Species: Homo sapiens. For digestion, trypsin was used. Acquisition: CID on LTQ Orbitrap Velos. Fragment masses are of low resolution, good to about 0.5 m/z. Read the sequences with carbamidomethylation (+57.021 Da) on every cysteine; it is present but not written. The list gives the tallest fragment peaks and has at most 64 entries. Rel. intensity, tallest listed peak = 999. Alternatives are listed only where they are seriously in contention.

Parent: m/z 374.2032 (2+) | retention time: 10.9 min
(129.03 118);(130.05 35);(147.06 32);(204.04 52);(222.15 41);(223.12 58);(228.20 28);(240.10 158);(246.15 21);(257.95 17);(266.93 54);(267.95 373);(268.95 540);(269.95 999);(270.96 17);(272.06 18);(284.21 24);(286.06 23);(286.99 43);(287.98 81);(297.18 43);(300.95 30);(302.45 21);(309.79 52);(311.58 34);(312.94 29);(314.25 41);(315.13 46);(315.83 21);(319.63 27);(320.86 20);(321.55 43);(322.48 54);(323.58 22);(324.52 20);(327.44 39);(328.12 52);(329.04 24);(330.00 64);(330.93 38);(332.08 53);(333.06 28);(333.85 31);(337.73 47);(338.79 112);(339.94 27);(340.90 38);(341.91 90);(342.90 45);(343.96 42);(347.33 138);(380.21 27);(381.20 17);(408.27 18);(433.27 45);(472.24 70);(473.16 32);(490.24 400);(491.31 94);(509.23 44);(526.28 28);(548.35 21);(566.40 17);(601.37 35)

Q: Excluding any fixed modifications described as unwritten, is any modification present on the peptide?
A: None.

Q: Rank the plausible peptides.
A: EKGTQGK
Certainty: firm

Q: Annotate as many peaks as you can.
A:
y1-H2O 129.03
y1 147.06
y2 204.04
b2-H2O 240.10
b3-H2O 297.18
y3 332.08
y4 433.27
y5-H2O 472.24
y5 490.24
y5 isotope 491.31
b5-H2O 526.28